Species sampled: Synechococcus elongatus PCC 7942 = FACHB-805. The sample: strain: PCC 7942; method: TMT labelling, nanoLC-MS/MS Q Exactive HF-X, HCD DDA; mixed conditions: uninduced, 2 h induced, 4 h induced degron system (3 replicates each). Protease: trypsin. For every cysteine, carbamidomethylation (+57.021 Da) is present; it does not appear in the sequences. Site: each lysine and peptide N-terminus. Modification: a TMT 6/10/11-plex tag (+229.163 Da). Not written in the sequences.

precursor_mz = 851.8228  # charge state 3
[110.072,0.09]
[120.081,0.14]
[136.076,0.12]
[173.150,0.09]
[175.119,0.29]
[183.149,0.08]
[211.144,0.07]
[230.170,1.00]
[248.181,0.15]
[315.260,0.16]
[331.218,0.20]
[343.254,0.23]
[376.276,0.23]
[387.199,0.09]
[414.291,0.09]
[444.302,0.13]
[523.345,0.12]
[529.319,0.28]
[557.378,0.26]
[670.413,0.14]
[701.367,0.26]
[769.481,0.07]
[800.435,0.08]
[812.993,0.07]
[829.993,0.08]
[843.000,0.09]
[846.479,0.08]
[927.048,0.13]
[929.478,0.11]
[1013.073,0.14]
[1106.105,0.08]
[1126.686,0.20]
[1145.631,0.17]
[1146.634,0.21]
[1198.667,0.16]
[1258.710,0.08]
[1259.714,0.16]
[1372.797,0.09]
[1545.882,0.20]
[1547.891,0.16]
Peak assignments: 376.276 (y1 +K), 523.345 (y2 +F), 670.413 (y3 +F), 769.481 (y4 +V), 1126.686 (y7 +PLF), 812.993 (y11^2+), 927.048 (y13^2+ +VE), 1013.073 (y15^2+ +GD), 1106.105 (y17^2+ +AD), 343.254 (b1 +L), 414.291 (b2 +A), 529.319 (b3 +D), 701.367 (b5 +GD), 800.435 (b6 +V), 929.478 (b7 +E), 315.260 (a1), 120.081 (imm. F), 230.170 (whole tag)
Ranking:
1. LADGDVETQLRPLFVFFK 99%
PTMs: only the fixed ones; Chemical formula: C115[13C]8H191N25[15N]2O31; Mass error: +2.2 ppm; Bond coverage: 11 of 17; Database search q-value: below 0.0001